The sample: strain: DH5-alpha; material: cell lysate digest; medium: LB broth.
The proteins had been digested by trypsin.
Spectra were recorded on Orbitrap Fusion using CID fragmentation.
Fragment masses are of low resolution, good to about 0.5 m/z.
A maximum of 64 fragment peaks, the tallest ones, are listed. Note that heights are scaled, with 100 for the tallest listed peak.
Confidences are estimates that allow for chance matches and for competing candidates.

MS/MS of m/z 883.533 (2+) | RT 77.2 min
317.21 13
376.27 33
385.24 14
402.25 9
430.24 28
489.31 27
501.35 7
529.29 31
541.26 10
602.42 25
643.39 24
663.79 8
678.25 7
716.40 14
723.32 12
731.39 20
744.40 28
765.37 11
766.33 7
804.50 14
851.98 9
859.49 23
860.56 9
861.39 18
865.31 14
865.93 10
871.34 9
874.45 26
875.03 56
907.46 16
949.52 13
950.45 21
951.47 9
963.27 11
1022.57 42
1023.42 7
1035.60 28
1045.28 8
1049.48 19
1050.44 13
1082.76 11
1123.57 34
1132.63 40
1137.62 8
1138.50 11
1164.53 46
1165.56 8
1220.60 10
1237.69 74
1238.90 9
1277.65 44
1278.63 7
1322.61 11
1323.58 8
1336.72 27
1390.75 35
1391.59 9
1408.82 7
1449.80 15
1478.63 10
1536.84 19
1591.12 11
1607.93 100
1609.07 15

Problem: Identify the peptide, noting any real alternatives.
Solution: (+229.16)-SLVNTYQEILK(+229.16)
ID confidence: 99%

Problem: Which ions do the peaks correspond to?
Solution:
b1	317.21
y1	376.27
a2	402.25
b2	430.24
y2	489.31
a3	501.35
b3	529.29
y3	602.42
b4	643.39
a5 or y10-H2O^2	716.40
y4	731.39
b5	744.40
y5	859.49
y5+i	860.56
precursor-H2O^2	874.45
b6	907.46
y6	1022.57
y6+i	1023.42
b7	1035.60
y7	1123.57
b8	1164.53
b8+i	1165.56
y8-NH3	1220.60
y8	1237.69
b9	1277.65
b9+i	1278.63
y9	1336.72
b10	1390.75
b10+i	1391.59
y10	1449.80

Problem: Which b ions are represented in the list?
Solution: b1, b2, b3, b4, b5, b6, b7, b8, b9 and b10.

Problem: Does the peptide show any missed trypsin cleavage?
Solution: Missed sites: 0.